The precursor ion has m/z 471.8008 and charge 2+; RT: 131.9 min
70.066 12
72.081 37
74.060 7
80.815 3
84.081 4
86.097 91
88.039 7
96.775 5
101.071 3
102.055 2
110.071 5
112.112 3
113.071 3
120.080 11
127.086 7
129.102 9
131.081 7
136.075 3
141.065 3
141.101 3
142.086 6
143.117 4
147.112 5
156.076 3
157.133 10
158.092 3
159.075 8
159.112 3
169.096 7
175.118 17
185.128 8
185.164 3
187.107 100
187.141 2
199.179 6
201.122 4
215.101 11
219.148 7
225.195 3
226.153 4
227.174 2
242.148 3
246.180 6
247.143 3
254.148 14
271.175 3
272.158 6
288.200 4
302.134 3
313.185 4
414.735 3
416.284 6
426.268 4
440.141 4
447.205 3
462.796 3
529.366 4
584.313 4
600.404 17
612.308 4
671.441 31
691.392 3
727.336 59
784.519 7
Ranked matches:
1. [Carbamidomethyl]-TLARRIR - 90%
PTMs: carbamidomethylation on the N-terminus; Calculated mass: 941.5883 Da; Precursor error: -1.3 ppm; Explained intensity: 34%; Backbone bonds with an ion: 5 of 6; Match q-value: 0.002; Measured neutral mass: 941.587 Da; Order not fixed by the main ion series: none
Identified fragments:
* 74.060 = imm. T
* 86.097 = imm. L/I
* 131.081 = a_1
* 158.092 = y_1-NH3
* 159.075 = b_1
* 175.118 = y_1
* 254.148 = b_2-H2O
* 271.175 = y_2-NH3
* 272.158 = b_2
* 288.200 = y_2
* 462.796 = precursor-H2O²⁺
* 600.404 = y_4
* 671.441 = y_5
* 784.519 = y_6

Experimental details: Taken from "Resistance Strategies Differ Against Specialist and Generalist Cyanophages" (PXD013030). Sample conditions: organism: Synechococcus; treatment: cyanophage infection. The protease used was trypsin. Recorded with HCD fragmentation (instrument: Q Exactive).